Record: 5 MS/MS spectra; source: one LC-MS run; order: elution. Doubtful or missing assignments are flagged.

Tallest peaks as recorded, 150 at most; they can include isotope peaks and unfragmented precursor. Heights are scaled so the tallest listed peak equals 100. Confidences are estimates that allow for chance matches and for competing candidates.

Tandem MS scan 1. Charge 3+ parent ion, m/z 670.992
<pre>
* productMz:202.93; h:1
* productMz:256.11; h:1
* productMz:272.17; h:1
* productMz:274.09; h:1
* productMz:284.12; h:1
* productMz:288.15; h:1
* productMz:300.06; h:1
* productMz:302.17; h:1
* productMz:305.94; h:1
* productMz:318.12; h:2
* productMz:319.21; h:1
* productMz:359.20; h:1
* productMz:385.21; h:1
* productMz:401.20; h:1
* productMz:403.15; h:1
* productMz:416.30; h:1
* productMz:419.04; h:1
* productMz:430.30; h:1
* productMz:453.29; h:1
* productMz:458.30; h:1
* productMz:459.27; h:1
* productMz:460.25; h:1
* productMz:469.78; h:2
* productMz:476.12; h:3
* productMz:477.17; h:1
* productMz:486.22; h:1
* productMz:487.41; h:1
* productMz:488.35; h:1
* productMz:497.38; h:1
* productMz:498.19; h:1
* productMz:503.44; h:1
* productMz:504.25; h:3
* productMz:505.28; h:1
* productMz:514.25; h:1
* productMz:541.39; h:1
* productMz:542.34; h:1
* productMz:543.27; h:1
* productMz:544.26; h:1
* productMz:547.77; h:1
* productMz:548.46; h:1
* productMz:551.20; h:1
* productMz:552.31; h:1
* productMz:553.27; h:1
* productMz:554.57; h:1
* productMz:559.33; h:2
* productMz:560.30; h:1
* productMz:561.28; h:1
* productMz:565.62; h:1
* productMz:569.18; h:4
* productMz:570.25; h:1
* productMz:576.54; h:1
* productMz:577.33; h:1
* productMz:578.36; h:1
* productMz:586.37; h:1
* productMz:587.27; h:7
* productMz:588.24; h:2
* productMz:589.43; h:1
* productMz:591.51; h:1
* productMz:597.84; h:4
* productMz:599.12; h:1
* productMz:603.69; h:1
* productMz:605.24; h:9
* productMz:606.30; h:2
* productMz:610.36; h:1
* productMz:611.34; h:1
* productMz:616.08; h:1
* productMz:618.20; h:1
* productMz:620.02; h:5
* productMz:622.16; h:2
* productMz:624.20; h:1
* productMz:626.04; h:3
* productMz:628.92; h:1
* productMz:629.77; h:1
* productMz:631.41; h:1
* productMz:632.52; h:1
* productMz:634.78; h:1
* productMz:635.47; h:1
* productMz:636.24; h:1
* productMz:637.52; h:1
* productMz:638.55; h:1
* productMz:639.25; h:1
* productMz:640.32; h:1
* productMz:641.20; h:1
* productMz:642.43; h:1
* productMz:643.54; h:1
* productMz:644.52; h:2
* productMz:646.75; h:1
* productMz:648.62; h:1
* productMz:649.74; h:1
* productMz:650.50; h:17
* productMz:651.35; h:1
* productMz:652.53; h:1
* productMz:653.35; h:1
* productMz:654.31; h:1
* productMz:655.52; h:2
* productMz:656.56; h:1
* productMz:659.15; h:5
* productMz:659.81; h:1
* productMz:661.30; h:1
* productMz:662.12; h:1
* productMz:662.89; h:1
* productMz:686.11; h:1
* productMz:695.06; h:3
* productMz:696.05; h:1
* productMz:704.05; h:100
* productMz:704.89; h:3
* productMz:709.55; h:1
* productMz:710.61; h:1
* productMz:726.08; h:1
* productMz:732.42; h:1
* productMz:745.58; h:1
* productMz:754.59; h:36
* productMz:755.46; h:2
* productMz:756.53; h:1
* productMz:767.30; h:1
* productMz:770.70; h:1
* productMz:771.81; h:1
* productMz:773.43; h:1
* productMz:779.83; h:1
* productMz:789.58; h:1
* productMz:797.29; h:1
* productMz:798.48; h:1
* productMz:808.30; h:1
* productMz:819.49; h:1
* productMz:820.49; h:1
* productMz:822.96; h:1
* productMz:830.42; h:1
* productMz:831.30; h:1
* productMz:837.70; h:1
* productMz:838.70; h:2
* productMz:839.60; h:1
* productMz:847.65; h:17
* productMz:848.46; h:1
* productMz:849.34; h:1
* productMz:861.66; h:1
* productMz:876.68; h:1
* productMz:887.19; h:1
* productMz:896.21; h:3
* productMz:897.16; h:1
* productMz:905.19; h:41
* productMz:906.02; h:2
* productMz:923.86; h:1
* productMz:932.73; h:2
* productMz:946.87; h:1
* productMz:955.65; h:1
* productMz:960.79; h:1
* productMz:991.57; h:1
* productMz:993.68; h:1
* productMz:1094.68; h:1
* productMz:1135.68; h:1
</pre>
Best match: TTDWTPAGSTGQVVH(cam)GSPR (confidence 0.70)
Measured neutral mass: 2009.954 Da
Fragment assignments:
318.12	b3
469.78	y14+++
476.12	a4
504.25	b4
505.28	b4 iso1
587.27	b5-H2O
588.24	b5-H2O iso1
605.24	b5
606.30	b5 iso1
620.02	y12++
655.52	y13++
695.06	y14-H2O++
704.05	y14++
754.59	y15++
847.65	y16++
905.19	y17++

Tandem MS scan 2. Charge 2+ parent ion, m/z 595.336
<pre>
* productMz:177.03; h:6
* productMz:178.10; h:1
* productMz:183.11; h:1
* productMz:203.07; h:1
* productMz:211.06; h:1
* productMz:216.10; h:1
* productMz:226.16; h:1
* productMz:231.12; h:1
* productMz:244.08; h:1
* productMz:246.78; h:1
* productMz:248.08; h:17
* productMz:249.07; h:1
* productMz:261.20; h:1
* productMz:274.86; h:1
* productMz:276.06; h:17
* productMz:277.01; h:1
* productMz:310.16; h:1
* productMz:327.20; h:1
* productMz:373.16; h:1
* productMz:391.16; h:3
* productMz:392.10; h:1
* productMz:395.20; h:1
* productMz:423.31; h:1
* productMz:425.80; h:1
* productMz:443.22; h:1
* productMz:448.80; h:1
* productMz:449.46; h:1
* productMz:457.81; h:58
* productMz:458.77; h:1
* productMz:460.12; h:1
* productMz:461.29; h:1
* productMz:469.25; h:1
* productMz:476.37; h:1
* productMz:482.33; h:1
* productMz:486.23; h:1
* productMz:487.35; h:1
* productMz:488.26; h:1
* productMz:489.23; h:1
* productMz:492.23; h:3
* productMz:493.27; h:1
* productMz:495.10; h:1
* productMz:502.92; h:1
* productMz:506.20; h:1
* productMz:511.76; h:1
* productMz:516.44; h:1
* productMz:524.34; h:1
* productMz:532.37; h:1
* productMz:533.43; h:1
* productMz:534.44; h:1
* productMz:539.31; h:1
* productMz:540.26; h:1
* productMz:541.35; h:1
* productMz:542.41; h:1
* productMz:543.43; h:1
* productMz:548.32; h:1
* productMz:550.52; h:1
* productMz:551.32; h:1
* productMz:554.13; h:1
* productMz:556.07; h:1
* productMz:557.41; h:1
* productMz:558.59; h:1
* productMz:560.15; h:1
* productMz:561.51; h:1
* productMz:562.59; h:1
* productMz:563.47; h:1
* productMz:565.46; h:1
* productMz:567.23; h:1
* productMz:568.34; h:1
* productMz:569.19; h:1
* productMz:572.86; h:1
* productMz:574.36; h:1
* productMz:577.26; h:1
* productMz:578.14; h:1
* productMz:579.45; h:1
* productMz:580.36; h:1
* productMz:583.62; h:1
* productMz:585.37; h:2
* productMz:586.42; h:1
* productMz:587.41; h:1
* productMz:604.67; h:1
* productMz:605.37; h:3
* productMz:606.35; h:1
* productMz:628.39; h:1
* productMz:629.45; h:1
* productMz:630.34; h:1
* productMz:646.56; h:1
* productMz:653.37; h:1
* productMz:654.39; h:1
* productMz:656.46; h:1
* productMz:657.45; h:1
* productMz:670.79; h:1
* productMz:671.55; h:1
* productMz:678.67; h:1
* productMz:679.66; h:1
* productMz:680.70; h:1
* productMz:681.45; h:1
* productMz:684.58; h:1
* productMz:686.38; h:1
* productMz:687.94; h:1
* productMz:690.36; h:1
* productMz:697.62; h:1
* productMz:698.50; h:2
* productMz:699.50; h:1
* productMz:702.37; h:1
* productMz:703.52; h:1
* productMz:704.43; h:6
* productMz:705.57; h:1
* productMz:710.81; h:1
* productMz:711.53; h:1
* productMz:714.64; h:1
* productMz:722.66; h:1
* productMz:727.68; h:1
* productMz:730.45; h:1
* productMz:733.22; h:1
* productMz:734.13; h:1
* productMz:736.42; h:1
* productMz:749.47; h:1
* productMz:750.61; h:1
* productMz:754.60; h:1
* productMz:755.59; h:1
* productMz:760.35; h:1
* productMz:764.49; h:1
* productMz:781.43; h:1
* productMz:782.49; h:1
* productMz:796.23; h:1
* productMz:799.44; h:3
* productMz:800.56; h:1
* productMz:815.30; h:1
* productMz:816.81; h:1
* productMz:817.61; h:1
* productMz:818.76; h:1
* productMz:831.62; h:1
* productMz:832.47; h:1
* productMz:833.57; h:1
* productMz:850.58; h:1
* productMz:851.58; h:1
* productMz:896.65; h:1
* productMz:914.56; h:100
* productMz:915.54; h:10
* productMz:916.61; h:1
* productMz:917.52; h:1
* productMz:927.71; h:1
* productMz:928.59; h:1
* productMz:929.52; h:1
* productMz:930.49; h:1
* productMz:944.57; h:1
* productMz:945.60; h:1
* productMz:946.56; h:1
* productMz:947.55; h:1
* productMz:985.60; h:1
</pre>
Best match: (cam)-FAPIVLTM(ox)PK (confidence 0.70)
Measured neutral mass: 1188.657 Da
Fragment assignments:
177.03	a1
248.08	a2
276.06	b2
391.16	y3
392.10	y3 iso1
457.81	y8++
492.23	y4
493.27	y4 iso1
605.37	y5
606.35	y5 iso1
704.43	y6
705.57	y6 iso1
914.56	y8
915.54	y8 iso1

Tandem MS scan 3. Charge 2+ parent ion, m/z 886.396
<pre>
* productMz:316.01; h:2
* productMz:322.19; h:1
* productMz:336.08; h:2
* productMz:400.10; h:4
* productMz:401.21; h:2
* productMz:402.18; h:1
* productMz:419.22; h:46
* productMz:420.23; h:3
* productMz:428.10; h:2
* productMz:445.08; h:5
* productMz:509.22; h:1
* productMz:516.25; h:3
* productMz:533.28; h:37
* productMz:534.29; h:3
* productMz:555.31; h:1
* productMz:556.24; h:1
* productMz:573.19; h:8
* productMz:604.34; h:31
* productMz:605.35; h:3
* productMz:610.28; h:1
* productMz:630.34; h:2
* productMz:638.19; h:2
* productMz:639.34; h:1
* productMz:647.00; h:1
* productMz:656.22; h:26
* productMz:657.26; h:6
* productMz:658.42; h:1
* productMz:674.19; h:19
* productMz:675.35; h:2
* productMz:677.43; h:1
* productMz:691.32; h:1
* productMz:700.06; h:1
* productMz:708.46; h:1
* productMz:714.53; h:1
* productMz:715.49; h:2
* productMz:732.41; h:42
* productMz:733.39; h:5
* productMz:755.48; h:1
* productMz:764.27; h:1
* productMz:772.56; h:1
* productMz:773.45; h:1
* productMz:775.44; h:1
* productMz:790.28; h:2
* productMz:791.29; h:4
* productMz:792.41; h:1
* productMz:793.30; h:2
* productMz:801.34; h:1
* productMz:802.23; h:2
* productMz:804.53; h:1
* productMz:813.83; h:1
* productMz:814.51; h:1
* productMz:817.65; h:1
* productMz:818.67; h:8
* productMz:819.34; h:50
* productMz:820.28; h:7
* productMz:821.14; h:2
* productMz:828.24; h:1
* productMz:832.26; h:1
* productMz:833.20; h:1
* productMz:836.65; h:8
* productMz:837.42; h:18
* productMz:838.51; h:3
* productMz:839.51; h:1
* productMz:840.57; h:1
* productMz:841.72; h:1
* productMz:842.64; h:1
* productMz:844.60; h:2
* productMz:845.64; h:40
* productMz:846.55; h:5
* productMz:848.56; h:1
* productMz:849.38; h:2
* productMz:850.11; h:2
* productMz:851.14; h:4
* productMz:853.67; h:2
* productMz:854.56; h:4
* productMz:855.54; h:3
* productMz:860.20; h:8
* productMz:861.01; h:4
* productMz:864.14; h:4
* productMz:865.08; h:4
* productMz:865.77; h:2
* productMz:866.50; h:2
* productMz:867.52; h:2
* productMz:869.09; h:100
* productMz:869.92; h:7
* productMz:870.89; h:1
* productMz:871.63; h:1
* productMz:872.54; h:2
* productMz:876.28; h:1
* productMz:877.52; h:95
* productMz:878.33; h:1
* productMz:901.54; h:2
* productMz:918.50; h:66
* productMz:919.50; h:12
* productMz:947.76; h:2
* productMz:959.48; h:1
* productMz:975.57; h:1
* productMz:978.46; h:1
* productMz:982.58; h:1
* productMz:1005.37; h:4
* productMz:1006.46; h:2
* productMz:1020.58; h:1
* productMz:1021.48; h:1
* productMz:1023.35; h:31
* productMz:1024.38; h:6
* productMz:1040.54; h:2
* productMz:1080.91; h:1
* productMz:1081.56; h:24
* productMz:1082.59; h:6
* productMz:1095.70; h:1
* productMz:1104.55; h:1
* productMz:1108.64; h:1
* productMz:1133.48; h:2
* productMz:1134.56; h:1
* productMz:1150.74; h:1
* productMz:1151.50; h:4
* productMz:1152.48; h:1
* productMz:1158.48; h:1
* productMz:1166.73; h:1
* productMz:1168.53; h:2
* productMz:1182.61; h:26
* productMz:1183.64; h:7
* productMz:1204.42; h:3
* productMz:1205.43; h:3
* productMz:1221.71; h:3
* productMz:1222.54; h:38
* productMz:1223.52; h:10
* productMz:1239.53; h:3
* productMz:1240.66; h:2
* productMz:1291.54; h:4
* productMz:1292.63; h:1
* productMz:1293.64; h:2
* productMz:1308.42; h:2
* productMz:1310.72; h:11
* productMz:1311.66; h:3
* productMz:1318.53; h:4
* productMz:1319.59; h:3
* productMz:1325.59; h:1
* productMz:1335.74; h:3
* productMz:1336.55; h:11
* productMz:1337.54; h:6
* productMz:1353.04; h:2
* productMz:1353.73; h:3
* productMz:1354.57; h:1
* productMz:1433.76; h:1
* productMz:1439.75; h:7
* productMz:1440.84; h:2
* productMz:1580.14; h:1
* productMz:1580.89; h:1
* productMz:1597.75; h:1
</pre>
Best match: (cam)-QM(ox)EQTYWQANPFR (confidence 0.65)
Measured neutral mass: 1770.777 Da
Fragment assignments:
316.01	b2-NH3
419.22	y3
420.23	y3 iso1
445.08	b3-NH3
516.25	y4-NH3
533.28	y4
534.29	y4 iso1
573.19	b4-NH3
604.34	y5
605.35	y5 iso1
656.22	y10++
674.19	b5-NH3
675.35	b5-NH3 iso1
715.49	y6-NH3
732.41	y6
733.39	y6 iso1
837.42	b6-NH3
838.51	b6-NH3 iso1
877.52	precursor-H2O++
901.54	y7-NH3
918.50	y7
919.50	y7 iso1
1081.56	y8
1082.59	y8 iso1
1151.50	b8-NH3
1152.48	b8-NH3 iso1
1182.61	y9
1183.64	y9 iso1
1222.54	b9-NH3
1223.52	b9-NH3 iso1
1239.53	b9
1240.66	b9 iso1
1310.72	y10
1311.66	y10 iso1
1336.55	b10-NH3
1337.54	b10-NH3 iso1
1353.73	b10
1354.57	b10 iso1
1439.75	y11
1440.84	y11 iso1

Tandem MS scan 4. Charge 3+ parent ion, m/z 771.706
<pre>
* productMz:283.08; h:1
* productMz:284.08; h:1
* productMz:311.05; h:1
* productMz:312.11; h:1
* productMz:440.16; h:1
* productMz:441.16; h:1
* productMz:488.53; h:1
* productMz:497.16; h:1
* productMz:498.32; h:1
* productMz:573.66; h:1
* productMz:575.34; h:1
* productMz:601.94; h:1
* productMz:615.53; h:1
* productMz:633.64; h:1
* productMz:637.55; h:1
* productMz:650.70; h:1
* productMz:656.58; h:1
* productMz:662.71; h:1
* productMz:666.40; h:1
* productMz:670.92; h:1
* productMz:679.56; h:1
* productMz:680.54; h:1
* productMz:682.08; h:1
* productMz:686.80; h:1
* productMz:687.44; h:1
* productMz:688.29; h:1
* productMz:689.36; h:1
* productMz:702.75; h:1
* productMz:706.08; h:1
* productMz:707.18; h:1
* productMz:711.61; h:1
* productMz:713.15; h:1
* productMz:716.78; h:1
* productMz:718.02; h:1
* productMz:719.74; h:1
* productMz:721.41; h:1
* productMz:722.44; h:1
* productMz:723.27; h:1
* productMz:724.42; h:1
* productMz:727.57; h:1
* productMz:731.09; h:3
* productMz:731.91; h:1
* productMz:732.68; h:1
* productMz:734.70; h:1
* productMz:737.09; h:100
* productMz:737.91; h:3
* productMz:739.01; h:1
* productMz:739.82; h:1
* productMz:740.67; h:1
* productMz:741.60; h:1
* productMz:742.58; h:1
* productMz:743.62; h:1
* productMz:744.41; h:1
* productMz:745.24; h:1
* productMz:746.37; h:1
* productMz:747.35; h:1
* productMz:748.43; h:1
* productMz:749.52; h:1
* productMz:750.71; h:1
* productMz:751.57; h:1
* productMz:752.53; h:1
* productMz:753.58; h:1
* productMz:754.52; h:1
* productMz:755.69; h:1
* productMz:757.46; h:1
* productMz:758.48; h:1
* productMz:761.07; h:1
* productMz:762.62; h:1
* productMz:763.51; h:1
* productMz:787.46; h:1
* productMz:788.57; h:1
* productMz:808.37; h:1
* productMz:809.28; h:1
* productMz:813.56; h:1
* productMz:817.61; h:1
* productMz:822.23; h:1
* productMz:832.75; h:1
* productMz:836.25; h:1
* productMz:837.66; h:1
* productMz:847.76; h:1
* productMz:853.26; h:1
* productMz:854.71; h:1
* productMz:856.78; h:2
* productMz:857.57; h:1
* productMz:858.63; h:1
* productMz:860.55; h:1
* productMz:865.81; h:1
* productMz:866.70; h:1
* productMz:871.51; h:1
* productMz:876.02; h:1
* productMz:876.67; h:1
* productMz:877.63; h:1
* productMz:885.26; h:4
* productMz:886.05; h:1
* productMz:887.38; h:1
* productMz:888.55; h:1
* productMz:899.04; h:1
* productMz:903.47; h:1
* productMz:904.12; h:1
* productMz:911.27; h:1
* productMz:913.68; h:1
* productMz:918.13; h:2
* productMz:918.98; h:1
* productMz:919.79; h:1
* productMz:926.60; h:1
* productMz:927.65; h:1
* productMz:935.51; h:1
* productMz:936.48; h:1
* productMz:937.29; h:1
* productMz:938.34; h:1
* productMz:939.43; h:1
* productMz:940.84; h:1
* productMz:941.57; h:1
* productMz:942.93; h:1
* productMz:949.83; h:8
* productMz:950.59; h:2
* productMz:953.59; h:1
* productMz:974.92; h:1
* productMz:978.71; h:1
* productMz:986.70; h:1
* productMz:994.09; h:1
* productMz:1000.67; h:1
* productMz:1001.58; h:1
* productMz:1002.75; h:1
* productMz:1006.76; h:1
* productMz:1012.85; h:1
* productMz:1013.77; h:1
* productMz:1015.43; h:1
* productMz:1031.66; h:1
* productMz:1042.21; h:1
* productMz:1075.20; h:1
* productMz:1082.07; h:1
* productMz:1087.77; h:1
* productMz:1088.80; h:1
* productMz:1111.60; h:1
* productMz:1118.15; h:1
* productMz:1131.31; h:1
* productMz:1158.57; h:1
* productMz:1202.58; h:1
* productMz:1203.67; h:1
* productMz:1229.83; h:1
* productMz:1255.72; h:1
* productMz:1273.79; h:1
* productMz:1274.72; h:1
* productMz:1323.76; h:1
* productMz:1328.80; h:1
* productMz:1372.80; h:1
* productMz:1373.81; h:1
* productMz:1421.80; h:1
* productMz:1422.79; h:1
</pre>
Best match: (cam)-FYEGPELVADSNVVLDTTMR (confidence 0.30)
Measured neutral mass: 2312.096 Da
Fragment assignments:
731.09	b13-H2O++

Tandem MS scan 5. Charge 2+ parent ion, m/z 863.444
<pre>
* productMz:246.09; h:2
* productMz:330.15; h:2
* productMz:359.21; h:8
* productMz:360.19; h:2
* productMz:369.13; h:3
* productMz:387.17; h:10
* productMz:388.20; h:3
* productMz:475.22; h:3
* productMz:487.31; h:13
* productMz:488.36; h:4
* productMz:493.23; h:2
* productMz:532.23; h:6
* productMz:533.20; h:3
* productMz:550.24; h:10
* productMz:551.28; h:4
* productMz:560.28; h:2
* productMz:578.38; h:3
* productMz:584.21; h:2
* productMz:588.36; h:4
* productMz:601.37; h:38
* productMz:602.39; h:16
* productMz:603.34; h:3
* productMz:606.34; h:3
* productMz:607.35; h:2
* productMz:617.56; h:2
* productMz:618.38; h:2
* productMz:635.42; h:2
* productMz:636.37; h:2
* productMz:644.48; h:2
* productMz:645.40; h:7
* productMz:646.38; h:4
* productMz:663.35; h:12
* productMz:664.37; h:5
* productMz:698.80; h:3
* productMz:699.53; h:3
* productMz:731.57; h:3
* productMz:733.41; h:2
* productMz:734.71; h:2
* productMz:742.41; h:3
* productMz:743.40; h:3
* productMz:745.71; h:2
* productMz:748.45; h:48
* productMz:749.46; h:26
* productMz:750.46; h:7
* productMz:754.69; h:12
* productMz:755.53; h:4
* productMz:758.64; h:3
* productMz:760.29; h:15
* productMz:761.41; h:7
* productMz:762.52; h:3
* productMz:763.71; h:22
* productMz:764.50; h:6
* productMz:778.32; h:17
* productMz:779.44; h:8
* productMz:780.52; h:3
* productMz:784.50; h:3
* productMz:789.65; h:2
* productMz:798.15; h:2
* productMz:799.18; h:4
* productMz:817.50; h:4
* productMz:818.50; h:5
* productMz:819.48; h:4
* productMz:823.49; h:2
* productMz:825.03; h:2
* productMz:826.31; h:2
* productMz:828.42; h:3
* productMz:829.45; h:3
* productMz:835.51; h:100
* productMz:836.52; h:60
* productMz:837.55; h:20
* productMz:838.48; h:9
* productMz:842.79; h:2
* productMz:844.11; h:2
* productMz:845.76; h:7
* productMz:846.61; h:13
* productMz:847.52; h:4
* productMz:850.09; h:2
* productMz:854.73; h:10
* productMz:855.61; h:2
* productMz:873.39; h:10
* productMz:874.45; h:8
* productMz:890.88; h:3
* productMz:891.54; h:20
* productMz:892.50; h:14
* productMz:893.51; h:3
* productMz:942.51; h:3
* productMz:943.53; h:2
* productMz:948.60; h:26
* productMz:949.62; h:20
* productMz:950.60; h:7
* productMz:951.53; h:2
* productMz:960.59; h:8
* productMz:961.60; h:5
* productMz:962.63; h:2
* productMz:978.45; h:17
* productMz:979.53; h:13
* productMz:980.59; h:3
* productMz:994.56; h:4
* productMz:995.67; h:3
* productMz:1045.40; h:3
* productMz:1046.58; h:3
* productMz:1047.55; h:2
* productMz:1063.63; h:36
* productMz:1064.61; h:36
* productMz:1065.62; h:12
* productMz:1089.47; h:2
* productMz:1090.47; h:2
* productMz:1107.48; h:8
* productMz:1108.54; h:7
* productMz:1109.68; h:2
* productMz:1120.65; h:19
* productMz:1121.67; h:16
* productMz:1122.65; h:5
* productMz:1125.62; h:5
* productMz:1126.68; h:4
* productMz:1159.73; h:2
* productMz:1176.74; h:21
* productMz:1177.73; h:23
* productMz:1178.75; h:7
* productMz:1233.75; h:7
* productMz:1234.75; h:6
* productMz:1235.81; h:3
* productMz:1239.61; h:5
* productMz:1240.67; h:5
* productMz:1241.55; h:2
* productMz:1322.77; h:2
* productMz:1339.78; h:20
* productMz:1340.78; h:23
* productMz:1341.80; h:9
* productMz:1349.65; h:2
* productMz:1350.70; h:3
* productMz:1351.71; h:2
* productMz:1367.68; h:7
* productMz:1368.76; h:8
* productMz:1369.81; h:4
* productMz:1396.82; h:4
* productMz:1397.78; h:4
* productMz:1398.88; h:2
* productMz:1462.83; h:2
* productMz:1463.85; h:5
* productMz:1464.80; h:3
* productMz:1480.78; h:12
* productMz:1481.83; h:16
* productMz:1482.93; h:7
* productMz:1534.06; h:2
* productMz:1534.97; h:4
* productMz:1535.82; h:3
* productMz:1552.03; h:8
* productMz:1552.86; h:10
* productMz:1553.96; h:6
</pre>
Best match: SLE(cam)YLDLSFNQIAR (confidence 0.40) / (cam)-SLEYLDLSFNQIAR (confidence 0.35)
Positional isomers that this scan does not fully resolve.
Measured neutral mass: 1724.873 Da
Fragment assignments (best match):
359.21	a3 or y3
387.17	b3
388.20	b3 iso1
487.31	y4
488.36	y4 iso1
550.24	b4
551.28	b4 iso1
601.37	y5
602.39	y5 iso1
635.42	a5
645.40	b5-H2O
663.35	b5
664.37	b5 iso1
748.45	y6
749.46	y6 iso1
754.69	y12-H2O++
760.29	b6-H2O
763.71	y12++
778.32	b6
779.44	b6 iso1
817.50	y7-H2O
818.50	y7-NH3
835.51	y7
836.52	y7 iso1
854.73	precursor-H2O++
891.54	b7
892.50	b7 iso1
948.60	y8
949.62	y8 iso1
960.59	b8-H2O
961.60	b8-H2O iso1
978.45	b8
979.53	b8 iso1
1046.58	y9-NH3
1047.55	y9-NH3 iso1
1063.63	y9
1125.62	b9
1126.68	b9 iso1
1159.73	y10-NH3
1176.74	y10
1239.61	b10
1240.67	b10 iso1
1322.77	y11-NH3
1339.78	y11
1349.65	b11-H2O
1350.70	b11-NH3
1351.71	b11-NH3 iso1
1367.68	b11
1462.83	b12-H2O
1463.85	b12-NH3
1464.80	b12-NH3 iso1
1480.78	b12

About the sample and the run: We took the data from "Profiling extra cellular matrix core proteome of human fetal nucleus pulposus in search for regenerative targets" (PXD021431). The biological material was derived from Homo sapiens. Conditions of this sample: material: nucleus pulposus tissue; extract: total protein (RIPA and 2% SDS), SDS-PAGE pre-fractionated. The enzyme used for digestion was trypsin. Run on LTQ Orbitrap Velos, fragmented with CID. The fragment scans are low resolution (about ±0.5 m/z).